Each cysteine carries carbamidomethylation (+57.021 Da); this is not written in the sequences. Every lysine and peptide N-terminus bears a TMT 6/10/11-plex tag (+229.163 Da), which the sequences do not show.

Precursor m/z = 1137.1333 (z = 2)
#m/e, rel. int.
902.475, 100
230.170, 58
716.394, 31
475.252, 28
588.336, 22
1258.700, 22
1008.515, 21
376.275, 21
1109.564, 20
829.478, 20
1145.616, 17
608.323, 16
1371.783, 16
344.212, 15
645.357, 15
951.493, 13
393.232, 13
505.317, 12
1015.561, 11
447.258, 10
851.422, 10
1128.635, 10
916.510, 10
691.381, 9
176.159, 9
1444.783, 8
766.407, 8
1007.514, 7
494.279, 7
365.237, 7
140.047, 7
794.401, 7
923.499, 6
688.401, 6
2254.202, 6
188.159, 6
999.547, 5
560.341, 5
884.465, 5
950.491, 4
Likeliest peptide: NMIGAISTQLIPNGEEK
Confidence: confident, 99%
Also possible: nothing close
Calculated mass: 2272.2503 Da | Share of listed intensity explained: 73% | Bonds covered: 13 of 16 | Protein: RNA-polymerase II-associated protein 3-like C-terminal domain-containing protein (NEMVEDRAFT_v1g248100, A7SYL2) | Location: 1013-1029 | Measured neutral mass: 2272.252 Da | Residues whose order the peaks leave open: T8-Q9, P12-N13, G14-E15
Peak labels: 230.170 intact tag, 344.212 b1, 376.275 y1, 447.258 a2, 475.252 b2, 505.317 y2, 560.341 a3, 588.336 b3, 645.357 b4, 688.401 a5, 691.381 y4, 716.394 b5, 829.478 b6, 884.465 y6-H2O, 902.475 y6, 916.510 b7, 999.547 b8-H2O, 1015.561 y7, 1128.635 y8, 1145.616 b9, 1258.700 b10, 1371.783 b11, 1444.783 y11

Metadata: Material from Nematostella vectensis was analysed. Recorded for this sample: material: decellularized mesoglea (extracellular matrix). The protease here was trypsin. The instrument was Q Exactive.